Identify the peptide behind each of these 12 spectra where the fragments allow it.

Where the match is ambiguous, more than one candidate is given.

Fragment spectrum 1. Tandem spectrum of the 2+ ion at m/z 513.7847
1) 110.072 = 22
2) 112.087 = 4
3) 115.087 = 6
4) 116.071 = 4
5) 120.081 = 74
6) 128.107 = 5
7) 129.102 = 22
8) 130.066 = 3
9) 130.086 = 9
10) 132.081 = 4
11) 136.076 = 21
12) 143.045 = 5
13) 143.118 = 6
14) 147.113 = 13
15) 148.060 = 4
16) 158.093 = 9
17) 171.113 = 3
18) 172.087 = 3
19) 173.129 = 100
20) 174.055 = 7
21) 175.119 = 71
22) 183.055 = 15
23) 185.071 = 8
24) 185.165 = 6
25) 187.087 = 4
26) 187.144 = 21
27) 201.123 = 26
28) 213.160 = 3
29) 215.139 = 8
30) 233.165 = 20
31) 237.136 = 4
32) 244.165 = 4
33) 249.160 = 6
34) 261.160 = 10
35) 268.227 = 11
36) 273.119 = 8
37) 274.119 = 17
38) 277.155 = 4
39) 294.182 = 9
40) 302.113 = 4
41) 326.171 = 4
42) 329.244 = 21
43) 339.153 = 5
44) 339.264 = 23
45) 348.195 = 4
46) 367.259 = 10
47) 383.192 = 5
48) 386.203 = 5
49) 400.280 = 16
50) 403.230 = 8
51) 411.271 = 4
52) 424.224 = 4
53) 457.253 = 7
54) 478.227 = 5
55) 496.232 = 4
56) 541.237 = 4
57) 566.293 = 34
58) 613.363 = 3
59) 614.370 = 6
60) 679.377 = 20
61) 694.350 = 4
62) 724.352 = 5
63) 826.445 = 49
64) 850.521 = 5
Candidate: SIFLYLDR - 0.95
Molecular formula: C49H75N11O13
Matched intensity: 57%
Observed mass: 1025.555 Da
Fragment matches: 175.119 is y1 | 403.230 is y3 | 566.293 is y4 | 679.377 is y5 | 826.445 is y6 | 201.123 is b2 | 348.195 is b3 | 158.093 is y1-NH3 | 273.119 is y2-NH3 | 386.203 is y3-NH3 | 173.129 is a2 | 233.165 is internal IF-CO | 249.160 is internal LY-CO | 261.160 is internal IF | 277.155 is internal LY | 424.224 is internal FLY | 112.087 is imm R-NH3 | 120.081 is imm F | 136.076 is imm Y

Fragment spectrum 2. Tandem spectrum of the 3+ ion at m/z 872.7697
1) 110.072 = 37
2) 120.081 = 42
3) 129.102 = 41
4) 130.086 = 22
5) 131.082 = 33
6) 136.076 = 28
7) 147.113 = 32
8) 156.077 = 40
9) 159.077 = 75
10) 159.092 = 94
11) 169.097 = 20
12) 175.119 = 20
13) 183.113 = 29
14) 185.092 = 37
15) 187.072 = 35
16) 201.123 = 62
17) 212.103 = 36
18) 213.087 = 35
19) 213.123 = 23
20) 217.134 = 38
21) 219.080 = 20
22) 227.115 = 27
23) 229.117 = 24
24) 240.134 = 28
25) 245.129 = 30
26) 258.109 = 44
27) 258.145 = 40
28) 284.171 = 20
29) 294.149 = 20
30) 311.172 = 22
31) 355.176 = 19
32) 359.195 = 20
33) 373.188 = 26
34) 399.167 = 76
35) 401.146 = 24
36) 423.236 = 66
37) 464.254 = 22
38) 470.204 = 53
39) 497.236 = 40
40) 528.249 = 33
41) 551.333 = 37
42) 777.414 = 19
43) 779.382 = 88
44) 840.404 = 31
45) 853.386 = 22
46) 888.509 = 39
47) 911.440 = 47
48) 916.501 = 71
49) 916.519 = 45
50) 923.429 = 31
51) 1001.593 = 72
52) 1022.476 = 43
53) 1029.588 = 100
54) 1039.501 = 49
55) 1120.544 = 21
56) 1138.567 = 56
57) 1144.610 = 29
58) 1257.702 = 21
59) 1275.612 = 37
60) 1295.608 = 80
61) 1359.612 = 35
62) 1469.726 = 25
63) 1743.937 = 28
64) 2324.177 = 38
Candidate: LDPSEIVRPHIPFQAC(+57.02)LDSFM(+15.99)K - 0.90
Molecular formula: C117H182N30O34S2
Matched intensity: 23%
Observed mass: 2615.287 Da
Fragment matches: 147.113 is y1 | 294.149 is y2 | 528.249 is y4 | 1359.612 is y11 | 229.117 is b2 | 1144.610 is b10 | 1257.702 is b11 | 129.102 is y1-H2O | 130.086 is y1-NH3 | 464.254 is y4-CH4SO | 1295.608 is y11-CH4SO | 923.429 is y15-NH3++ | 2324.177 is y20-CH4SO | 201.123 is a2 | 110.072 is imm H | 120.081 is imm F

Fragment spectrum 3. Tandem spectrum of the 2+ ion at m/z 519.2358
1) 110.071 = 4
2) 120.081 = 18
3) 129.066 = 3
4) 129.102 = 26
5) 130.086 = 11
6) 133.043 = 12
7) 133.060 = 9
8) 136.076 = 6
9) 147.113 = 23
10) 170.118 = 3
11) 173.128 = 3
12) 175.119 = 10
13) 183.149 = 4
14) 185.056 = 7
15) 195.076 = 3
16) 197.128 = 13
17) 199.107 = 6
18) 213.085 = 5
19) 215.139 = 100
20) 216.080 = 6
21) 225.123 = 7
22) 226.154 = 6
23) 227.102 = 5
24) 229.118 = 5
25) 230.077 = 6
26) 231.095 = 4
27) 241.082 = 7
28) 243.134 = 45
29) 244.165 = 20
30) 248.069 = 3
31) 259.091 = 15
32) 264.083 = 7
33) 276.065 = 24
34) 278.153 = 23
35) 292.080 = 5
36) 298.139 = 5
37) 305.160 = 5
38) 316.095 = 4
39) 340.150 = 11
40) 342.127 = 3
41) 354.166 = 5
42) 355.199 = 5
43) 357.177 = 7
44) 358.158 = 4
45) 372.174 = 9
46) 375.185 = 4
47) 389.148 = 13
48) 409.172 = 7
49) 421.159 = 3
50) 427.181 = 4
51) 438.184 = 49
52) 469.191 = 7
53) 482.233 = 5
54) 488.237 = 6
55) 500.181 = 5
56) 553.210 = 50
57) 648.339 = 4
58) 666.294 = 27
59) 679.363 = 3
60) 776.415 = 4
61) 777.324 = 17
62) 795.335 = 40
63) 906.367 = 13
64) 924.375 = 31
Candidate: IEEIDC(+57.02)MK - 0.99
Molecular formula: C42H72N10O16S2
Matched intensity: 73%
Observed mass: 1036.457 Da
Fragment matches: 147.113 is y1 | 278.153 is y2 | 438.184 is y3 | 553.210 is y4 | 666.294 is y5 | 795.335 is y6 | 924.375 is y7 | 243.134 is b2 | 372.174 is b3 | 129.102 is y1-H2O | 130.086 is y1-NH3 | 421.159 is y3-NH3 | 777.324 is y6-H2O | 906.367 is y7-H2O | 225.123 is b2-H2O | 354.166 is b3-H2O | 215.139 is a2 | 229.118 is internal ID | 231.095 is internal EE-CO | 241.082 is internal EE-H2O | 248.069 is internal DC(+57.02)-CO | 259.091 is internal EE | 264.083 is internal C(+57.02)M-CO | 276.065 is internal DC(+57.02) | 292.080 is internal C(+57.02)M | 340.150 is internal EID-H2O | 358.158 is internal EID | 389.148 is internal IDC(+57.02) | 133.043 is imm C(cam)

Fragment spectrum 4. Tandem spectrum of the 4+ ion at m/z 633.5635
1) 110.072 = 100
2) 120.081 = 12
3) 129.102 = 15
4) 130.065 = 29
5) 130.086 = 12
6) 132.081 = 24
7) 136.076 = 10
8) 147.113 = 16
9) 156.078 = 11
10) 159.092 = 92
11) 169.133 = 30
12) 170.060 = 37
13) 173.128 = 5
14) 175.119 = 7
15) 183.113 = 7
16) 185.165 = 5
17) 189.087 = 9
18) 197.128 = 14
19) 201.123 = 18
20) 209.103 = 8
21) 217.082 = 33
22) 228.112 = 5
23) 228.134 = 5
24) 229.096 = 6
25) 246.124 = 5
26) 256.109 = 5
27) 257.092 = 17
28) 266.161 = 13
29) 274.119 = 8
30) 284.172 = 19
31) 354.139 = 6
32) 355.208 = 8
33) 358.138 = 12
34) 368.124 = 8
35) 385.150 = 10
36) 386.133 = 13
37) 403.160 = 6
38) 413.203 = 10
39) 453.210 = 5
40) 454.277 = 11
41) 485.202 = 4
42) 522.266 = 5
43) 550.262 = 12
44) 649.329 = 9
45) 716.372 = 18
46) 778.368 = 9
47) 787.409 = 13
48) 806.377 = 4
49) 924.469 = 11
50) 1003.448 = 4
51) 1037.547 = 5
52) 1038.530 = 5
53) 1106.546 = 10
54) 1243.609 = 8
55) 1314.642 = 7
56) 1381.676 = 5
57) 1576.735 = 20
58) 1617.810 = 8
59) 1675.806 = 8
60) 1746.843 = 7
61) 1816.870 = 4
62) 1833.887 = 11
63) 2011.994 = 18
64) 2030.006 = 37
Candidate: WSEVPVTDHVETLNHAFDVAHK - 0.99
Molecular formula: C114H167N31O35
Matched intensity: 69%
Observed mass: 2530.225 Da
Fragment matches: 147.113 is y1 | 284.172 is y2 | 355.208 is y3 | 454.277 is y4 | 716.372 is y6 | 787.409 is y7 | 924.469 is y8 | 1381.676 is y12 | 1617.810 is y14 | 1833.887 is y16 | 2030.006 is y18 | 274.119 is b2 | 403.160 is b3 | 129.102 is y1-H2O | 130.086 is y1-NH3 | 266.161 is y2-H2O | 1816.870 is y16-NH3 | 2011.994 is y18-H2O | 256.109 is b2-H2O | 385.150 is b3-H2O | 246.124 is a2 | 169.133 is internal VP-CO | 173.128 is internal VT-CO | 183.113 is internal VT-H2O | 189.087 is internal SE-CO | 197.128 is internal VP | 201.123 is internal VT | 209.103 is internal HA | 217.082 is internal SE | 228.134 is internal LN | 354.139 is internal TDH | 413.203 is internal SEVP | 453.210 is internal VTDH | 550.262 is internal PVTDH | 649.329 is internal PVTDHV | 110.072 is imm H | 120.081 is imm F | 159.092 is imm W

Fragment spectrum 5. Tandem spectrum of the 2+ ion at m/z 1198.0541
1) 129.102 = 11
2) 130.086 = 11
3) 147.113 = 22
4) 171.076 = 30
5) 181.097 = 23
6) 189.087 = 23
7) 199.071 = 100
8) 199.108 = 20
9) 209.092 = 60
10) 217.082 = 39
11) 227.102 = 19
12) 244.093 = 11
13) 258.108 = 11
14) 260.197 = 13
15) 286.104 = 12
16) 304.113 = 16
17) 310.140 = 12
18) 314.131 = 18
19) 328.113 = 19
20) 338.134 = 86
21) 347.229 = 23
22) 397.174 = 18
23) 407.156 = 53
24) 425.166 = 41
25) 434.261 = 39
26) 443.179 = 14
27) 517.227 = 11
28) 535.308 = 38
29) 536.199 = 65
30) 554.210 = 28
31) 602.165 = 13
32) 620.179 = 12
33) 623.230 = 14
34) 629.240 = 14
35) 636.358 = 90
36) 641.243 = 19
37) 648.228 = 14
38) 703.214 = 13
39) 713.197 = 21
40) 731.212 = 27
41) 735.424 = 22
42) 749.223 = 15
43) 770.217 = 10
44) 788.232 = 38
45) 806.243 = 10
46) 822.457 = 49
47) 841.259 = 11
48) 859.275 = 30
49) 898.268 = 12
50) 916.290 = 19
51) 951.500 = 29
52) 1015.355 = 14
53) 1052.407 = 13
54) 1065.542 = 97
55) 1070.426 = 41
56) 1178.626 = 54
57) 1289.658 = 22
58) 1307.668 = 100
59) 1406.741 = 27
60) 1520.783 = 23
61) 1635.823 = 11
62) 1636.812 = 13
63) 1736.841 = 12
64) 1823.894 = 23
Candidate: EPESESTDNVEINESVTTSSIK - 0.99
Molecular formula: C97H159N25O45
Matched intensity: 69%
From protein: Chromobox protein homolog 1-like isoform X2 (LOC118272331, A0A9R0EEU3)
Observed mass: 2394.094 Da
Fragment matches: 147.113 is y1 | 260.197 is y2 | 347.229 is y3 | 434.261 is y4 | 535.308 is y5 | 636.358 is y6 | 735.424 is y7 | 822.457 is y8 | 951.500 is y9 | 1065.542 is y10 | 1178.626 is y11 | 1307.668 is y12 | 1406.741 is y13 | 1520.783 is y14 | 1736.841 is y16 | 1823.894 is y17 | 227.102 is b2 | 443.179 is b4 | 129.102 is y1-H2O | 130.086 is y1-NH3 | 1289.658 is y12-H2O | 209.092 is b2-H2O | 338.134 is b3-H2O | 425.166 is b4-H2O | 554.210 is b5-H2O | 641.243 is b6-H2O | 1070.426 is b10-H2O | 199.108 is a2 | 171.076 is internal ST-H2O | 189.087 is internal ST | 199.071 is internal ES-H2O | 217.082 is internal ES | 244.093 is internal NE | 286.104 is internal SES-H2O | 304.113 is internal SES

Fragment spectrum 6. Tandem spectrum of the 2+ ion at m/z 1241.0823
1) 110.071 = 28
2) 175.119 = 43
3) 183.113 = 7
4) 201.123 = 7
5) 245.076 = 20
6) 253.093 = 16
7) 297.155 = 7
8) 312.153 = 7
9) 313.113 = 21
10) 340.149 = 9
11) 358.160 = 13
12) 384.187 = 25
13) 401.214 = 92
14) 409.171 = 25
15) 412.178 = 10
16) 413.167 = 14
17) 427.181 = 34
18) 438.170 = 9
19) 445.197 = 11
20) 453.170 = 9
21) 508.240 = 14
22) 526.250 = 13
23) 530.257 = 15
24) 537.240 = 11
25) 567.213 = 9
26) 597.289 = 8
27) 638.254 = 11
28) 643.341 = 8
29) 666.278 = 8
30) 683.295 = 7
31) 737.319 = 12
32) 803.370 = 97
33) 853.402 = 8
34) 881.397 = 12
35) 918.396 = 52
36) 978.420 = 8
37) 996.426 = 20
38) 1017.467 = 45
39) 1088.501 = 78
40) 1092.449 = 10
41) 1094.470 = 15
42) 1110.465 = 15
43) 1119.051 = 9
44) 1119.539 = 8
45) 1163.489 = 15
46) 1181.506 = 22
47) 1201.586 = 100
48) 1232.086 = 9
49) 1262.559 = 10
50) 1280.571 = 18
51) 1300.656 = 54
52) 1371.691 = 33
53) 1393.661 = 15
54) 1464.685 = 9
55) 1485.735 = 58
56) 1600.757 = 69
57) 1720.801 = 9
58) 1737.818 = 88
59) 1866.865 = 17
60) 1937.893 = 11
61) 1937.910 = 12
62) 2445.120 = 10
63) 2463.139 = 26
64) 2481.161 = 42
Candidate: EDLSVAEHDNAVLAVDC(+57.02)LEPER - 0.99
Molecular formula: C103H165N29O40S
Matched intensity: 85%
Observed mass: 2480.150 Da
Fragment matches: 175.119 is y1 | 401.214 is y3 | 530.257 is y4 | 643.341 is y5 | 803.370 is y6 | 918.396 is y7 | 1017.467 is y8 | 1088.501 is y9 | 1201.586 is y10 | 1300.656 is y11 | 1371.691 is y12 | 1485.735 is y13 | 1600.757 is y14 | 1737.818 is y15 | 1866.865 is y16 | 1937.910 is y17 | 1119.051 is y20++ | 245.076 is b2 | 358.160 is b3 | 445.197 is b4 | 881.397 is b8 | 996.426 is b9 | 1110.465 is b10 | 1181.506 is b11 | 1280.571 is b12 | 1393.661 is b13 | 1464.685 is b14 | 384.187 is y3-NH3 | 1720.801 is y15-NH3 | 340.149 is b3-H2O | 427.181 is b4-H2O | 526.250 is b5-H2O | 597.289 is b6-H2O | 978.420 is b9-H2O | 1092.449 is b10-H2O | 1163.489 is b11-H2O | 1262.559 is b12-H2O | 853.402 is a8 | 1232.086 is p-H2O++ | 2481.161 is p | 183.113 is internal LS-H2O | 201.123 is internal LS | 253.093 is internal HD | 438.170 is internal HDNA | 453.170 is internal AEHD | 110.071 is imm H

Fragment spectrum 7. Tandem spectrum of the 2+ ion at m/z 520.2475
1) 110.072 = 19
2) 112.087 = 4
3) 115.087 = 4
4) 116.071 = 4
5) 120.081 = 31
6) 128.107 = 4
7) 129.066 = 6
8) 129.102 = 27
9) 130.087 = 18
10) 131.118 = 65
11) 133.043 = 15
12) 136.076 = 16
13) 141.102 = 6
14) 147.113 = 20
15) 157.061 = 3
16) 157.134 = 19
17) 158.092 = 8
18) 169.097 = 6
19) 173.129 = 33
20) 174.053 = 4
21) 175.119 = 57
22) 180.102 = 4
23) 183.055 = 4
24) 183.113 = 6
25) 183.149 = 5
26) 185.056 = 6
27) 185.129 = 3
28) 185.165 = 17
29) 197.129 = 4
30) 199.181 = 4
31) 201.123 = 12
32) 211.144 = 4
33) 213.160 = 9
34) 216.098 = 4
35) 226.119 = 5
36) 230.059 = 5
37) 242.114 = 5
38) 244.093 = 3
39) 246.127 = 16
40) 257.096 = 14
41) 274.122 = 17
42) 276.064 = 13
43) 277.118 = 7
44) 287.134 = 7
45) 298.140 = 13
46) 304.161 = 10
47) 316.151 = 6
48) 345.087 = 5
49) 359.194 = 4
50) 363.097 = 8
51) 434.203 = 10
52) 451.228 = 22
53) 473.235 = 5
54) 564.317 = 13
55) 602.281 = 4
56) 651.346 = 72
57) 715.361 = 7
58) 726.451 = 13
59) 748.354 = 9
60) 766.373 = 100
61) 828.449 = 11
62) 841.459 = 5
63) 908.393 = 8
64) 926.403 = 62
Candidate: LC(+57.02)DSLFER - 0.99
Molecular formula: C44H70N12O15S
Matched intensity: 60%
Observed mass: 1038.480 Da
Fragment matches: 175.119 is y1 | 304.161 is y2 | 451.228 is y3 | 564.317 is y4 | 651.346 is y5 | 766.373 is y6 | 926.403 is y7 | 274.122 is b2 | 158.092 is y1-NH3 | 287.134 is y2-NH3 | 434.203 is y3-NH3 | 908.393 is y7-H2O | 246.127 is a2 | 173.129 is internal SL-CO | 183.113 is internal SL-H2O | 201.123 is internal SL | 276.064 is internal C(+57.02)D | 277.118 is internal FE | 298.140 is internal DSL-H2O | 316.151 is internal DSL | 345.087 is internal C(+57.02)DS-H2O | 363.097 is internal C(+57.02)DS | 112.087 is imm R-NH3 | 120.081 is imm F | 133.043 is imm C(cam)

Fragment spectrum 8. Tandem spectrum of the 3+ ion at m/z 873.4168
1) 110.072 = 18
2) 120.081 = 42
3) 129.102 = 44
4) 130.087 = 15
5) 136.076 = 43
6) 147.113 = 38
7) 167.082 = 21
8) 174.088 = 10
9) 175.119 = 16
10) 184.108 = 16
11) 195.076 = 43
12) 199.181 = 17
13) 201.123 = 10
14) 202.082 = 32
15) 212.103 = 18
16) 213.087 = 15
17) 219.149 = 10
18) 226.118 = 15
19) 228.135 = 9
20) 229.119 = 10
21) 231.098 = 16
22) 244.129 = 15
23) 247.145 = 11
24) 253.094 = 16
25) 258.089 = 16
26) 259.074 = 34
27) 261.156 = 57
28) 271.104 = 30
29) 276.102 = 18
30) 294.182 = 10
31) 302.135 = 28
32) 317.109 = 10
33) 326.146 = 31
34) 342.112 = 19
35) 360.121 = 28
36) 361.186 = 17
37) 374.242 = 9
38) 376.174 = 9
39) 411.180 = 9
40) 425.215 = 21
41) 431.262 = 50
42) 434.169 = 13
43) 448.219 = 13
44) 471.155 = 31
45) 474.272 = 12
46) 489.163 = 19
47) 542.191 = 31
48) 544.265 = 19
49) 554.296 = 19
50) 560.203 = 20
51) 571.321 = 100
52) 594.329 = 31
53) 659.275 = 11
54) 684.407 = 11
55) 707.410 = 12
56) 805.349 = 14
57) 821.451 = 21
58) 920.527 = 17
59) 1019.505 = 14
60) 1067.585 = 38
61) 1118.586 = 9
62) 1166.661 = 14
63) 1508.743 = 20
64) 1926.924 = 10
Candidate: LHC(+57.02)LSGAGNEAPPC(+57.02)YVLQIDEFK - 0.60
Observed mass: 2617.229 Da
Fragment matches: 147.113 is y1 | 294.182 is y2 | 1508.743 is y12 | 411.180 is b3 | 129.102 is y1-H2O | 130.087 is y1-NH3 | 805.349 is b15-H2O++ | 110.072 is imm H | 120.081 is imm F | 136.076 is imm Y

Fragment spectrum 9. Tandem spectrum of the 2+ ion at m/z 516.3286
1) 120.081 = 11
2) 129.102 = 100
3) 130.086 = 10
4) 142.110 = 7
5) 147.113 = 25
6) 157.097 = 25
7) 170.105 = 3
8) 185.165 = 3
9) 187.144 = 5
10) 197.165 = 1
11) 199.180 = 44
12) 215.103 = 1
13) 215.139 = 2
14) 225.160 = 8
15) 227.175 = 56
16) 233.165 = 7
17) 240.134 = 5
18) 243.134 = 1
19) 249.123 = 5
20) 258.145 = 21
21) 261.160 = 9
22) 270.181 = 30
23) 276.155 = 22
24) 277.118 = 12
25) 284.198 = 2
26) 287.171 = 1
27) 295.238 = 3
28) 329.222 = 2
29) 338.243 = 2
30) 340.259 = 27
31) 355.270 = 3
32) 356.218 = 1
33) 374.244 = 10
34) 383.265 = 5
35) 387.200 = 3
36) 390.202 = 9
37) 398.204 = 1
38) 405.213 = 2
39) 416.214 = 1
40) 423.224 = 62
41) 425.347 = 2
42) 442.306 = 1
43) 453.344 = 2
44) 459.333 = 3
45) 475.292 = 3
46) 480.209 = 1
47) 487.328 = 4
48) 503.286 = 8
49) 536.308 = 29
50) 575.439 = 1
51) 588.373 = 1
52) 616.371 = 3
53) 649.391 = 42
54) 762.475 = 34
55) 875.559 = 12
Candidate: GVILLIFEK - 0.99
Molecular formula: C51H86N10O12
Matched intensity: 90%
From protein: Eukaryotic translation initiation factor 4 gamma 2 (SFRICE_015756, A0A2H1WB92)
Observed mass: 1030.643 Da
Fragment matches: 147.113 is y1 | 276.155 is y2 | 423.224 is y3 | 536.308 is y4 | 649.391 is y5 | 762.475 is y6 | 875.559 is y7 | 157.097 is b2 | 270.181 is b3 | 383.265 is b4 | 130.086 is y1-NH3 | 258.145 is y2-H2O | 405.213 is y3-H2O | 129.102 is a2 | 355.270 is a4 | 199.180 is internal IL-CO | 227.175 is internal IL | 233.165 is internal IF-CO | 249.123 is internal FE-CO | 261.160 is internal IF | 277.118 is internal FE | 340.259 is internal ILL | 374.244 is internal LIF | 390.202 is internal IFE | 453.344 is internal ILLI | 487.328 is internal LLIF | 503.286 is internal LIFE | 120.081 is imm F

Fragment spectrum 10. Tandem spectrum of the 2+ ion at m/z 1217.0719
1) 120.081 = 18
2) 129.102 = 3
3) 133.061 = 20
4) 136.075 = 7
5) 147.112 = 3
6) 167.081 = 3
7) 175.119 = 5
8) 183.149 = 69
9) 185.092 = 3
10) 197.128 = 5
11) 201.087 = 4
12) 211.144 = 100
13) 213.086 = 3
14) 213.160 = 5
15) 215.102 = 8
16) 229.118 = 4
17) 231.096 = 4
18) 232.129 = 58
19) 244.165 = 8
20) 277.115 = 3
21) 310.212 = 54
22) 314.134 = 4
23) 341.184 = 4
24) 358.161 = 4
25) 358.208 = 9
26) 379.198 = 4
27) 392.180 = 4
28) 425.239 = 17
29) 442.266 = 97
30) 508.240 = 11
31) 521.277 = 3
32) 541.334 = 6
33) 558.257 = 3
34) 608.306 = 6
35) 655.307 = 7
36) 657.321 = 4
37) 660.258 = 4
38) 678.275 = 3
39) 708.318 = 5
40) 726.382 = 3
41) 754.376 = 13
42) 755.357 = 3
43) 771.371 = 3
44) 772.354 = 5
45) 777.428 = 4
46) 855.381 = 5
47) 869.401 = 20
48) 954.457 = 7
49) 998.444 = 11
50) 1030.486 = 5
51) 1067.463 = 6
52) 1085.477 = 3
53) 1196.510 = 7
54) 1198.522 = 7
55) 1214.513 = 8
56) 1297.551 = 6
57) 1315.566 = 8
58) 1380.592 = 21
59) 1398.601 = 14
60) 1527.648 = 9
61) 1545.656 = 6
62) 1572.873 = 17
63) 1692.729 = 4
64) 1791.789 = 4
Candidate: AEPPPSEFVDESETTEFVPIVN - 0.90
Molecular formula: C109H161N23O40
Matched intensity: 43%
Observed mass: 2432.129 Da
Fragment matches: 133.061 is y1 | 232.129 is y2 | 442.266 is y4 | 541.334 is y5 | 201.087 is b2 | 708.318 is b7 | 855.381 is b8 | 954.457 is b9 | 1198.522 is b11 | 215.102 is y2-NH3 | 425.239 is y4-NH3 | 310.212 is internal VPI | 314.134 is internal PSE | 379.198 is internal PPPS | 508.240 is internal PPPSE | 558.257 is internal PPSEF | 655.307 is internal PPPSEF | 657.321 is internal PPSEFV | 120.081 is imm F

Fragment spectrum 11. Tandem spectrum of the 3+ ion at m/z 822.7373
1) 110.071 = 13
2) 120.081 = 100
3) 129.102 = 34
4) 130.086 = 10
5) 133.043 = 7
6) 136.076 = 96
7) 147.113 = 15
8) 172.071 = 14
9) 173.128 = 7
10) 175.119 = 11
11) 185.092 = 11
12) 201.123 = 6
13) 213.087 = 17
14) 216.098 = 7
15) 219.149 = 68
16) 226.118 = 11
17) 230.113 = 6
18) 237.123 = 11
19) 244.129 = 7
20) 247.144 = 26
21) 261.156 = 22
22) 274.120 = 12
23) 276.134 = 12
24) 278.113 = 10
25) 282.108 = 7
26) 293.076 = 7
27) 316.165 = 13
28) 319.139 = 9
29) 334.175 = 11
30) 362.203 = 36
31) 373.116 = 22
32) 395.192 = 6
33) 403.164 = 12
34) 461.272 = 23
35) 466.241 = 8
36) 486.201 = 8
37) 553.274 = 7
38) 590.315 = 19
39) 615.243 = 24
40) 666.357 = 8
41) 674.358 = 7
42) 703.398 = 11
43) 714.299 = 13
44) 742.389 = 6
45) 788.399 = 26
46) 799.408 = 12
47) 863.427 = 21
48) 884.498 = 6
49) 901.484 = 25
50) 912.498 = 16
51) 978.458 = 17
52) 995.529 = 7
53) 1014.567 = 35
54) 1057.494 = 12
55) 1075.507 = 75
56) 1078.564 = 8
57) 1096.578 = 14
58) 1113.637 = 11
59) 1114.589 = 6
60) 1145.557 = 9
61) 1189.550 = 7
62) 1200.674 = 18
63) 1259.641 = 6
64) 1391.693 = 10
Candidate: VFSIGTHGITTYNPDC(+57.02)LEVTNK - 0.99
Molecular formula: C108H168N28O36S
Matched intensity: 76%
From protein: DnaJ homolog subfamily C member 13 isoform X1 (LOC118265857, A0A9R0DP39)
Observed mass: 2465.190 Da
Fragment matches: 147.113 is y1 | 261.156 is y2 | 362.203 is y3 | 461.272 is y4 | 590.315 is y5 | 703.398 is y6 | 863.427 is y7 | 978.458 is y8 | 1075.507 is y9 | 1189.550 is y10 | 247.144 is b2 | 334.175 is b3 | 742.389 is b7 | 799.408 is b8 | 912.498 is b9 | 1114.589 is b11 | 1391.693 is b13 | 129.102 is y1-H2O | 130.086 is y1-NH3 | 244.129 is y2-NH3 | 1057.494 is y9-H2O | 316.165 is b3-H2O | 995.529 is b10-H2O | 1096.578 is b11-H2O | 1259.641 is b12-H2O | 219.149 is a2 | 884.498 is a9 | 173.128 is internal SI-CO | 185.092 is internal PD-CO | 201.123 is internal SI | 213.087 is internal PD | 216.098 is internal TN | 274.120 is internal C(+57.02)L | 278.113 is internal YN | 373.116 is internal PDC(+57.02) | 403.164 is internal C(+57.02)LE | 486.201 is internal PDC(+57.02)L | 615.243 is internal PDC(+57.02)LE | 110.071 is imm H | 120.081 is imm F | 133.043 is imm C(cam) | 136.076 is imm Y

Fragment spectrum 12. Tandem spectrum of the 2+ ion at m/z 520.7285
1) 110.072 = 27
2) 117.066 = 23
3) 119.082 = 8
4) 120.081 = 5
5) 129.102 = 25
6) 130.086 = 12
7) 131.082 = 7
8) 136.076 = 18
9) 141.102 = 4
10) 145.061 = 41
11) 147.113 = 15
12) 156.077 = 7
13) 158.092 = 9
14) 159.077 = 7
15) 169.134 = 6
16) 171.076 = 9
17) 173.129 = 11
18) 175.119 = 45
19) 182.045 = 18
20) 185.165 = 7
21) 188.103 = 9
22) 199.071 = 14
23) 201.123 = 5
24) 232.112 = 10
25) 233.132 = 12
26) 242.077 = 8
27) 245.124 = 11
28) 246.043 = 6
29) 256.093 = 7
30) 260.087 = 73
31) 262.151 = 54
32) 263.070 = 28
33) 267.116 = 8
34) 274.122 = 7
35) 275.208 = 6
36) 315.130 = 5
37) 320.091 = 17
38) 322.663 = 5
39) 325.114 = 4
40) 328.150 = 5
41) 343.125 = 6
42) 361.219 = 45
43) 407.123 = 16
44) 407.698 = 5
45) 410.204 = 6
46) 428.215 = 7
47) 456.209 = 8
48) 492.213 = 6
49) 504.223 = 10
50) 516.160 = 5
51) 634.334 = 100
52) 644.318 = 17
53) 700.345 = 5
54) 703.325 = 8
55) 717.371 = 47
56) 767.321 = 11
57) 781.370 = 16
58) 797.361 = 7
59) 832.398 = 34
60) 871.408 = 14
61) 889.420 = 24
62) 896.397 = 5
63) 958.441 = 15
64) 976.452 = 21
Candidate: SGDM(+15.99)LC(+57.02)VSR - 0.99
Molecular formula: C39H69N13O16S2
Matched intensity: 61%
Observed mass: 1039.442 Da
Fragment matches: 175.119 is y1 | 262.151 is y2 | 361.219 is y3 | 634.334 is y5 | 781.370 is y6 | 896.397 is y7 | 145.061 is b2 | 260.087 is b3 | 407.123 is b4 | 158.092 is y1-NH3 | 245.124 is y2-NH3 | 504.223 is y4-NH3 | 717.371 is y6-CH4SO | 832.398 is y7-CH4SO | 889.420 is y8-CH4SO | 242.077 is b3-H2O | 343.125 is b4-CH4SO | 456.209 is b5-CH4SO | 117.066 is a2 | 263.070 is internal DM(+15.99) | 274.122 is internal LC(+57.02) | 320.091 is internal GDM(+15.99)

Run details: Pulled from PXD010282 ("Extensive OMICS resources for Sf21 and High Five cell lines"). The study covers Spodoptera frugiperda and Trichoplusia ni. Protease for the digest: trypsin. Peaks come from MaxQuant's processed lists, in which most multiply charged fragments are given as 1+.